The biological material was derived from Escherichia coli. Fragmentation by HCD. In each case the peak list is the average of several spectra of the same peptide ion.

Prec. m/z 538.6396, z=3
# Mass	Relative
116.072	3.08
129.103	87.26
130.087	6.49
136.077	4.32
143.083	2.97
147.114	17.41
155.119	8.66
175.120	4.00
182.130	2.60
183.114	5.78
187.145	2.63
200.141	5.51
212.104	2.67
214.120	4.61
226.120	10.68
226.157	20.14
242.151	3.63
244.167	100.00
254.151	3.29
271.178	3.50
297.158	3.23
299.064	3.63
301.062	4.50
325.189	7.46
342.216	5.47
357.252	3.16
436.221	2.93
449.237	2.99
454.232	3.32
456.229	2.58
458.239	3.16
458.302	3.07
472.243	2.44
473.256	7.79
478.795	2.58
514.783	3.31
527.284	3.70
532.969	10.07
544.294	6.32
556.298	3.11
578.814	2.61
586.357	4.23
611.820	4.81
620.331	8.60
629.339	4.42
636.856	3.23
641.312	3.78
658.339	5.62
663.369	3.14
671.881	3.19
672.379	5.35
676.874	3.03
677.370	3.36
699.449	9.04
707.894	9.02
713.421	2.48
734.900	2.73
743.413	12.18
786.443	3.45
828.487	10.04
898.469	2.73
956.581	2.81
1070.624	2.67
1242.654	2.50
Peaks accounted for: y1-H2O 129.103, y1-NH3 130.087, AA internal 143.083, y1 147.114, b2-H2O 182.130, b2-NH3 183.114, b2 200.141, AAA internal 214.120, y2-H2O 226.157, LQ internal 242.151, y2 244.167, b3-NH3 254.151, b3 271.178, b4-NH3 325.189, b4 342.216, y3 357.252, b9-H2O²⁺ 449.237, b5-NH3 456.229, b9²⁺ 458.239, y4 458.302, ELQT internal 472.243, b5 473.256, y8²⁺ 478.795, b10²⁺ 514.783, precursor-NH3³⁺ 532.969, b6 544.294, b11²⁺ 578.814, y5 586.357, b12-H2O²⁺ 620.331, b12²⁺ 629.339, y11²⁺ 636.856, b7-NH3 641.312, b7 658.339, y12-H2O²⁺ 663.369, y12²⁺ 672.379, b13-H2O²⁺ 676.874, b13-NH3²⁺ 677.370, y6 699.449, y13²⁺ 707.894, y14-NH3²⁺ 734.900, y14²⁺ 743.413, y7 828.487, y8 956.581, y9 1070.624
Assignment: KAAAMANKELQTIPK, 0.99
Modifications: none
Calculated mass: 1612.8971 Da
From protein: Aspartate ammonia-lyase (aspA, P0AC38)
Protein positions: 56-70